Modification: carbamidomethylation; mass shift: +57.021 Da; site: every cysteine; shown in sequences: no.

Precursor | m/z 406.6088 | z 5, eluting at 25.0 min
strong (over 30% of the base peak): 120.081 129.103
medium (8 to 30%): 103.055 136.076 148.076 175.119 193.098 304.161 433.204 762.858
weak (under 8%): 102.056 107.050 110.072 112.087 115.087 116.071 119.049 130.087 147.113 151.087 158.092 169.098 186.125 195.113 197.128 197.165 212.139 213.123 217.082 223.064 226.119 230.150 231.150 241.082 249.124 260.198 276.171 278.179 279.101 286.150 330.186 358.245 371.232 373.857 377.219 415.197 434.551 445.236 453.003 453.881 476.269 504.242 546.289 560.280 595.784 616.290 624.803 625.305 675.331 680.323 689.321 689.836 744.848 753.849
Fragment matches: 175.12 y1, 304.16 y2, 433.20 y3, 546.29 y4, 675.33 y5, 560.28 y8^2, 373.86 y8^3, 624.80 y9^2, 689.32 y10^2, 762.86 y11^2, 276.17 b2, 377.22 b3, 158.09 y1-NH3, 286.15 y2-H2O, 415.20 y3-H2O, 616.29 y9-NH3^2, 680.32 y10-H2O^2, 753.85 y11-H2O^2, 358.25 internal-KTK, 445.24 internal-CRK, 102.06 imm E, 112.09 imm R-NH3, 120.08 imm F, 625.31 y9^2 iso1
Matches:
  FKTKFEECRKEIEER [0.99]
Modifications: only the fixed ones
Formula: C88H141N25O28S
Calculated monoisotopic mass: 2028.0099 Da
Explained intensity: 43%
Backbone bonds with an ion: 11 of 14
Source protein: Ran-specific GTPase-activating protein (RANBP1, P43487)
Protein positions: 151-165
Species: Homo sapiens
Precursor neutral mass: 2028.008 Da
Order not shown by the fragments: F1-K2, C8-K10

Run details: This one is from Homo sapiens. Conditions of this sample: material: peripheral blood mononuclear cells; treatment: inflammatory stimulation; extract: cytoplasmic protein fraction; method: Q Exactive, shotgun LC-MS/MS. For digestion, trypsin was used. Fragmentation: HCD.